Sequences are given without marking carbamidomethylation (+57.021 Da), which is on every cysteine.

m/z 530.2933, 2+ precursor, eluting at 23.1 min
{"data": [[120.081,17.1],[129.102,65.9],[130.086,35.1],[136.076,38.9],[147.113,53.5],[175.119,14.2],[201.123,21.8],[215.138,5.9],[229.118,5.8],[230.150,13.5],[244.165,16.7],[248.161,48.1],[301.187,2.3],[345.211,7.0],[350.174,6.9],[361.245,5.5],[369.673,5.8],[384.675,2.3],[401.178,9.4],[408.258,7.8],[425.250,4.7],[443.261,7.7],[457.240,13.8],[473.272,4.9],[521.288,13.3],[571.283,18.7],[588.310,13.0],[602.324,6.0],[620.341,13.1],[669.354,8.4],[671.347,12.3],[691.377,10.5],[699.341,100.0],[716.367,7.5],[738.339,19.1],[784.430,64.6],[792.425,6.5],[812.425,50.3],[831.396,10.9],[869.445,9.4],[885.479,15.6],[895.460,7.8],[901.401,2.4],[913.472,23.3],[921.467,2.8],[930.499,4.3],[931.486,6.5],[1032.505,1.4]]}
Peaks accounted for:
m/z 129.10: y1-H2O
m/z 130.09: y1-NH3
m/z 147.11: y1
m/z 215.14: IT internal
m/z 230.15: y2-H2O
m/z 248.16: y2
m/z 350.17: b6^2
m/z 361.25: y3
m/z 401.18: b3
m/z 408.26: y7^2
m/z 457.24: b8^2
m/z 521.29: parent-H2O^2
m/z 571.28: b5
m/z 671.35: a6
m/z 699.34: b6
m/z 784.43: a7
m/z 812.43: b7
m/z 885.48: a8
m/z 895.46: b8-H2O
m/z 913.47: b8
Sequences that fit:
- (+42.01)-SDRLGQITK - 99%
Modified residues: acetylation on the N-terminus; Calculated monoisotopic mass: 1058.5720 Da; Precursor error: +0.0 ppm; Explained intensity: 68%; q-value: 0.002; From protein: Protein PRRC2B (PRRC2B, Q5JSZ5); Species: Homo sapiens; Stretches of unproven order: S1-D2, L4-G5

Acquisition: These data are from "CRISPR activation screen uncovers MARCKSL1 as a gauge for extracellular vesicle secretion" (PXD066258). Organism of origin: Homo sapiens. The peptides result from digestion with trypsin. Spectra were acquired by HCD fragmentation.